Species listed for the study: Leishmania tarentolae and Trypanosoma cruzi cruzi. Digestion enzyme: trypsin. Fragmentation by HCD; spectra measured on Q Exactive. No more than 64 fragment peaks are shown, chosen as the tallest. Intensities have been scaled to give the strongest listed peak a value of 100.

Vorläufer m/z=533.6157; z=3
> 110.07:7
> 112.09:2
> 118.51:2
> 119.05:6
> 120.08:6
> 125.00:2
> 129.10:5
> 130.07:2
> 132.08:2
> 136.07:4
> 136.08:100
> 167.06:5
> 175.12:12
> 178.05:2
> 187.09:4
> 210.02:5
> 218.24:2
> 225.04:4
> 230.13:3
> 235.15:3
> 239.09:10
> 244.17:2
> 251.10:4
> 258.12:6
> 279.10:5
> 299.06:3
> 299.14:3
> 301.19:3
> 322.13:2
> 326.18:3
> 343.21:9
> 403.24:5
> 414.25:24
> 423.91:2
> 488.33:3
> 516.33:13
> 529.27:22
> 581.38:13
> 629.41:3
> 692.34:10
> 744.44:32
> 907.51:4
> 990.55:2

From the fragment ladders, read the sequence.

The neutral mass is 1597.825 Da for the 3+ precursor at m/z 533.6157.

y fragments, read from the C-terminus, starting with one water and one proton (19.018):
y1 175.12: +156.10 = R
y3 343.21: +168.09 = a gap that may be A + P (this step gives no order)
y4 414.25: +71.04 = A
y5 529.27: +115.02 = D
y6 692.34: +163.07 = Y
Mass difference, last y ion to MH+: 906.49 = a gap of unknown composition

b series from the N-terminal end, starting value H+ (1.007):
b ion 403.24: +402.23 = a gap of unknown composition
b ion 516.33: +113.09 = L/I
b ion 629.41: +113.08 = L/I
b ion 744.44: +115.03 = D
b ion 907.51: +163.07 = Y

Partial sequence: [402.23 Da]LLDYYDA[168.09 Da]R. L is written for L/I.

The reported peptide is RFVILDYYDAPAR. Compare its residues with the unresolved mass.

RFV accounts for the 402.23 gap (calc. 402.238).
PA accounts for the 168.09 gap (calc. 168.090).
Total: 1597.825 Da calculated, 1597.825 Da from the precursor.

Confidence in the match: 99%
Fragment assignments: 175.12 (y1); 343.21 (y3); 414.25 (y4); 529.27 (y5); 692.34 (y6); 403.24 (b3); 516.33 (b4); 629.41 (b5); 744.44 (b6); 907.51 (b7); 326.18 (y3-NH3); 488.33 (a4); 251.10 (internal DY-CO); 279.10 (internal DY); 112.09 (imm. R-NH3); 120.08 (imm. F); 136.08 (imm. Y)